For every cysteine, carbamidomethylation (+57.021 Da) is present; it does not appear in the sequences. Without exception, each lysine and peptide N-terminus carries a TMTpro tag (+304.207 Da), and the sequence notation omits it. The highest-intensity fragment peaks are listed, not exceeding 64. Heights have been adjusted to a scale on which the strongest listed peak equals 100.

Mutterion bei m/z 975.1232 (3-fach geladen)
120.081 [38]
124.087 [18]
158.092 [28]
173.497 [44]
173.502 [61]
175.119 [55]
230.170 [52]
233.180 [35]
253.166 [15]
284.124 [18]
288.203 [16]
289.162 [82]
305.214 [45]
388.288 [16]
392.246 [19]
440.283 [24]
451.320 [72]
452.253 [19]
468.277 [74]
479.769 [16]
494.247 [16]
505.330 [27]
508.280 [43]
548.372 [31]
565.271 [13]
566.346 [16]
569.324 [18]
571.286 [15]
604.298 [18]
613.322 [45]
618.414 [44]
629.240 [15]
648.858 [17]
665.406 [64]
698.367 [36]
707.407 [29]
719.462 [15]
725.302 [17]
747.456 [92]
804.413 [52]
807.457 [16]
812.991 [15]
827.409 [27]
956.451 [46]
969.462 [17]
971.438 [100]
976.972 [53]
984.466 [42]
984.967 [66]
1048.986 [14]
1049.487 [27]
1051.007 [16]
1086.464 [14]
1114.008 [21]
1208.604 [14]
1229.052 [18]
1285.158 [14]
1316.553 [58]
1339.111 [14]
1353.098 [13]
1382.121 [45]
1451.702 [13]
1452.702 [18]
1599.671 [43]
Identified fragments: 175.12 [y1], 289.16 [y3], 565.27 [y5], 725.30 [y6], 971.44 [y8], 1086.46 [y9], 1316.55 [y11], 1599.67 [y14], 984.47 [y17^2], 1048.99 [y18^2], 468.28 [b1], 569.32 [b2], 698.37 [b3], 827.41 [b4], 956.45 [b5], 613.32 [b7^2], 804.41 [b11^2], 976.97 [b14^2], 158.09 [y1-NH3], 1208.60 [b7-NH3], 440.28 [a1], 284.12 [int. PAD], 629.24 [int. PADETD], 120.08 [immonium F], 305.21 [intact tag], 984.97 [y17^2 13C], 1049.49 [y18^2 13C]
Putative peptide: YTEEELRVPADETDFVCFEGGR - strong, 90%
Theoretical neutral mass: 2922.3666 Da
Bonds covered: 14 of 21
Precursor neutral mass: 2922.348 Da
Order not shown by the fragments: L6-R7, P9-D11, E12-T13, F15-V16, F18-E19

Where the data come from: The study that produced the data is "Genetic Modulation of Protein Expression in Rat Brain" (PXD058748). The sample under study is from Rattus norvegicus. Sample details: material: whole brain. Enzyme: trypsin. Setup: Orbitrap Fusion, HCD.